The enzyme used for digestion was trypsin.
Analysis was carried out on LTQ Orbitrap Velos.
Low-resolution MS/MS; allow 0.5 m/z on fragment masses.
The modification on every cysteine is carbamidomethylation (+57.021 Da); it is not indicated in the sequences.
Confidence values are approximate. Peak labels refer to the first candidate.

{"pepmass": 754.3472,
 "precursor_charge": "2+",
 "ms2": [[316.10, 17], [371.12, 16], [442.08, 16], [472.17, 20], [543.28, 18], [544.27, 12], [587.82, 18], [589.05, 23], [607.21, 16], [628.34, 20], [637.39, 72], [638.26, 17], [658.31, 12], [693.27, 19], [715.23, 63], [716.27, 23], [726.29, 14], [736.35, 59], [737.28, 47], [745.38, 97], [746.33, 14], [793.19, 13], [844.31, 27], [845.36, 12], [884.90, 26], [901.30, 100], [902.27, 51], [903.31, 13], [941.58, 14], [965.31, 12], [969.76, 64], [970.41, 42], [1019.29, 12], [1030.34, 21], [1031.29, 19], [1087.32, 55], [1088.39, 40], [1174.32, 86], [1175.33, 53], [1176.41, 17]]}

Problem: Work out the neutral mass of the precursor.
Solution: (m/z − 1.00728) × 2 = 1506.680 Da.

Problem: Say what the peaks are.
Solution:
371.12,y3
472.17,y4
543.28,y5
658.31,y6
715.23,y7
844.31,y8
901.30,y9
1030.34,y10
1087.32,y11
1174.32,y12
587.82,y12²⁺
637.39,y13²⁺
607.21,b6
793.19,b8
965.31,b10
442.08,y9-H2O²⁺
628.34,y13-H2O²⁺
316.10,b3-H2O
745.38,precursor-H2O²⁺
716.27,y7 13C
845.36,y8 13C
902.27,y9 13C
1088.39,y11 13C
1175.33,y12 13C

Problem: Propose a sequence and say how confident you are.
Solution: FSVSGEGEGDATYGK(+4.03)
Estimated confidence: 99%

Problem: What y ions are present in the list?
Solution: y3, y4, y5, y6, y7, y8, y9, y10, y11, y12 and y13.

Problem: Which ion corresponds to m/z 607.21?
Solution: m/z 607.21 is due to b6, that is, the first 6 residues (FSVSGE), charge 1+.

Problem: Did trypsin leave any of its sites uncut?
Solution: No site was missed.

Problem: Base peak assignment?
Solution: That's y9 at m/z 901.30, in other words the last 9 residues (GEGDATYGK), charge 1+.